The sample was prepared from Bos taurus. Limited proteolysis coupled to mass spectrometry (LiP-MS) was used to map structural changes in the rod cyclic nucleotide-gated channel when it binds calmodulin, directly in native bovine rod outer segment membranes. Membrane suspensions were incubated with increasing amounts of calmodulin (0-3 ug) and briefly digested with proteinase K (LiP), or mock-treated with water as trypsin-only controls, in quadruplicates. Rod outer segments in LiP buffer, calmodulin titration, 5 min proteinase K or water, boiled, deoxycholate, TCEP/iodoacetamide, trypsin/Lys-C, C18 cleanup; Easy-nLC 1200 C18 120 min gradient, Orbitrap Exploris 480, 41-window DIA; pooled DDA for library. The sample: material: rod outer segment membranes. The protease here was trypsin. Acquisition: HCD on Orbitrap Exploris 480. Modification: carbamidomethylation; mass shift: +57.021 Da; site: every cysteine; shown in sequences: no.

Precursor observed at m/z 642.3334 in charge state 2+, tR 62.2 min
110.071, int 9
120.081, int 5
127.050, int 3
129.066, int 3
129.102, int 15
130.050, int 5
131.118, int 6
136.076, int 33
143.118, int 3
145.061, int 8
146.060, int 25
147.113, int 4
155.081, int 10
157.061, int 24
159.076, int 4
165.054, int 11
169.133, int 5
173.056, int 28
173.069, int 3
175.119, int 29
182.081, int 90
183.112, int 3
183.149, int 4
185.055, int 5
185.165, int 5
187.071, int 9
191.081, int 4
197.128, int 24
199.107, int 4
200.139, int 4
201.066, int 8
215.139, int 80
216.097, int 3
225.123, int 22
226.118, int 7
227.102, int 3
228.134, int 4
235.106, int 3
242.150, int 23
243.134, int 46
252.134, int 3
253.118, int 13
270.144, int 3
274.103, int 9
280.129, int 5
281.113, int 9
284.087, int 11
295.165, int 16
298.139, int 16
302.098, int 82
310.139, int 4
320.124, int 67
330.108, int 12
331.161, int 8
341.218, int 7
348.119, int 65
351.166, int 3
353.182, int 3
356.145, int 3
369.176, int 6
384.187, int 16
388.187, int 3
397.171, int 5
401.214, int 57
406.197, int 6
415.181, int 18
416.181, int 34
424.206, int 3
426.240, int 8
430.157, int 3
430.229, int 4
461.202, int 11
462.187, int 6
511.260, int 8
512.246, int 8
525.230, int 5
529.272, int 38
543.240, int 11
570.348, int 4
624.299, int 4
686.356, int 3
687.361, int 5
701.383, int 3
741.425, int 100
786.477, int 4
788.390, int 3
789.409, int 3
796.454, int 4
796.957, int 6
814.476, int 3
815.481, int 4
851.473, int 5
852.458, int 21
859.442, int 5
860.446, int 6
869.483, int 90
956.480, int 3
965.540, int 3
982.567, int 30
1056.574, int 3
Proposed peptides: {"DGELQVIQPER": "confident"}
PTMs: none | Molecular formula: C54H90N16O20 | Calculated monoisotopic mass: 1282.6517 Da | Precursor mass error: +0.4 ppm | Backbone bonds with an ion: 7 of 10 | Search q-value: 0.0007 | Neutral mass: 1282.652 Da | Residues whose order the peaks leave open: D1-G2, V6-I7, P9-E10
Fragment annotation: 741.425 -> y6, 869.483 -> y7, 302.098 -> b3, 401.214 -> y3, 529.272 -> y4, 982.567 -> y8, 175.119 -> y1, 173.056 -> b2, 852.458 -> y7-NH3, 415.181 -> b4, 384.187 -> y3-NH3, 543.240 -> b5, 284.087 -> b3-H2O, 274.103 -> a3, 512.246 -> y4-NH3, 426.240 -> y7-H2O++, 145.061 -> a2, 511.260 -> y4-H2O, 341.218 -> int LQV, 397.171 -> b4-H2O, 851.473 -> y7-H2O, 525.230 -> b5-H2O, 624.299 -> b6-H2O, 965.540 -> y8-NH3